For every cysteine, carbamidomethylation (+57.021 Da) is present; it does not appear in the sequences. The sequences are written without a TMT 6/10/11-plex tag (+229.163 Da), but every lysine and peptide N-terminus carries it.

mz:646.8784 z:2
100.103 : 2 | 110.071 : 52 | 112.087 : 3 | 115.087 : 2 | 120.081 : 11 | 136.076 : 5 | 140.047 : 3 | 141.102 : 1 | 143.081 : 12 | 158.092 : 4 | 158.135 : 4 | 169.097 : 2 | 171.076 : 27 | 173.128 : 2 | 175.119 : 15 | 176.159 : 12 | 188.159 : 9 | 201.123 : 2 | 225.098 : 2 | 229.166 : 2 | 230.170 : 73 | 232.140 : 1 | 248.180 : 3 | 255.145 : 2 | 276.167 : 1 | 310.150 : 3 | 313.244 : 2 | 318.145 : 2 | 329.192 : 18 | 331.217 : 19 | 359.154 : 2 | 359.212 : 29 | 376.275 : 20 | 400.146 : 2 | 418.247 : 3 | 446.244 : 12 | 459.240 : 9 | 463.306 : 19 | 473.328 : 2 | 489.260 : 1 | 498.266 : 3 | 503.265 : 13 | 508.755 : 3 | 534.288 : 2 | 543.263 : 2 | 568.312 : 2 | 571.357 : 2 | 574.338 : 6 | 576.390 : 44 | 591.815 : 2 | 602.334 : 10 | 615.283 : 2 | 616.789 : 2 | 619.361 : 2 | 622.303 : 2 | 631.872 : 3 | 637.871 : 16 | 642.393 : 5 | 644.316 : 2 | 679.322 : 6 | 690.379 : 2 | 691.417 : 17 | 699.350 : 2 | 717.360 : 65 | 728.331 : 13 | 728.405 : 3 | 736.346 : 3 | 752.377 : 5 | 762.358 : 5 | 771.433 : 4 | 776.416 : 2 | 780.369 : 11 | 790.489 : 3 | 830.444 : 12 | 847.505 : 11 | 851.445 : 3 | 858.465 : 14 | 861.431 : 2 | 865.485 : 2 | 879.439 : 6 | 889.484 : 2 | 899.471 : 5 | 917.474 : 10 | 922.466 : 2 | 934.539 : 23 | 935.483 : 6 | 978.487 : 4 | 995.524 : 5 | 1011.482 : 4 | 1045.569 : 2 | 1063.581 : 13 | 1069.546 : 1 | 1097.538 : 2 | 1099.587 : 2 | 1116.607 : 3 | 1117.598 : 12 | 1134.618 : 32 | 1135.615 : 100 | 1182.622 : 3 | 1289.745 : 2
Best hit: ESGVDLSK
Posterior probability: 0.99
Molecular formula: C50[13C]8H99N11[15N]2O19; Theoretical neutral mass: 1291.7389 Da; Explained intensity: 44%; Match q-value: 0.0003; From protein: Stress-70 protein, mitochondrial (NEMVEDRAFT_v1g86017, A7RLN7); Residues: 252-259; Organism: Nematostella vectensis; Neutral mass: 1291.742 Da; Order not shown by the fragments: none
Fragment ions:
230.17	tag ion
717.36	b5
576.39	y3
359.21	b1
934.54	y7
376.28	y1
463.31	y2
331.22	a1
691.42	y4
637.87	precursor-H2O++
503.27	b3
830.44	b6
446.24	b2
847.51	y6
602.33	b4
917.47	b7
574.34	a4
899.47	b7-H2O
790.49	y5
418.25	a2
699.35	b5-H2O
889.48	a7
359.15	int SGVD

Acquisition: Sample organism: Nematostella vectensis. Recorded for this sample: material: decellularized mesoglea (extracellular matrix). Enzymatic digestion was performed using trypsin. The mass spectrometer was Q Exactive.